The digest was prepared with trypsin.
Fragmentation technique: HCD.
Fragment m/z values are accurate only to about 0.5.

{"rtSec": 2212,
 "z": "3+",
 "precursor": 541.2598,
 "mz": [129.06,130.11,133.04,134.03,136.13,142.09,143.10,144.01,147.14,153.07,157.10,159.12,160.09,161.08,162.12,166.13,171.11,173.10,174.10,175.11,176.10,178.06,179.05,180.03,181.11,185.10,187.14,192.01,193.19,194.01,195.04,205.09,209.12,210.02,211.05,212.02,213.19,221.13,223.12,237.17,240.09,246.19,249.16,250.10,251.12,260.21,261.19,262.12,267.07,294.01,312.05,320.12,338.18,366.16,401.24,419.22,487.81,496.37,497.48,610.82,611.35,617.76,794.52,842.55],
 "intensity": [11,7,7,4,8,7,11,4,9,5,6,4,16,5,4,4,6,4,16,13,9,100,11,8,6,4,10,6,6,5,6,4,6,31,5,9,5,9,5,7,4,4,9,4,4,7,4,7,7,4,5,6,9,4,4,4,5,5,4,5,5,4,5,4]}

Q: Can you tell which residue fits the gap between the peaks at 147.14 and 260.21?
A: Between the peaks lies a gap of 113.07, matching leucine or isoleucine (L/I), for which the residue mass is 113.08.

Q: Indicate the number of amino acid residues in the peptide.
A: Residues: 14.

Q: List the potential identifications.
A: EHAVEGDC(+57.02)DIHVLK - 99%

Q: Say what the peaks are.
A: 129.06 = y1-H2O, 338.18 = b3, 147.14 = y1, 249.16 = b2-H2O or y4(2+), 267.07 = b2, 260.21 = y2, 320.12 = b3-H2O, 496.37 = y4, 419.22 = b4-H2O